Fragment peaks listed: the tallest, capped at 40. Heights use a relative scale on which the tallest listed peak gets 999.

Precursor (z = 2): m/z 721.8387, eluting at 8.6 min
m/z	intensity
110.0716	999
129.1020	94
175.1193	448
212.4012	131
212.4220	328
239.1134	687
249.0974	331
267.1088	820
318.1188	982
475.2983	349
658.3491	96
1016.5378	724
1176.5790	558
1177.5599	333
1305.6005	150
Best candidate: HEC[Carbamidomethyl]PTVEDTAKR
Confidence: probable, 90%
Close rivals: none found
Theoretical neutral mass: 1441.6620 Da
Intensity explained: 72%
Bonds covered: 5 of 11
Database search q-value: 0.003
Measured neutral mass: 1441.663 Da
Fragment annotation:
110.0716	999	imm H
129.1020	94	unknown
175.1193	448	y(1)+
212.4012	131	unknown
212.4220	328	unknown
239.1134	687	a(2)+
249.0974	331	b(2)-H2O+
267.1088	820	b(2)+
318.1188	982	unknown
475.2983	349	y(4)+
658.3491	96	unknown
1016.5378	724	y(9)+
1176.5790	558	y(10)+
1177.5599	333	unknown
1305.6005	150	y(11)+

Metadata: The material is from Hyphomicrobium sp. MC8b. The protease used was trypsin. Source instrument: Q Exactive HF.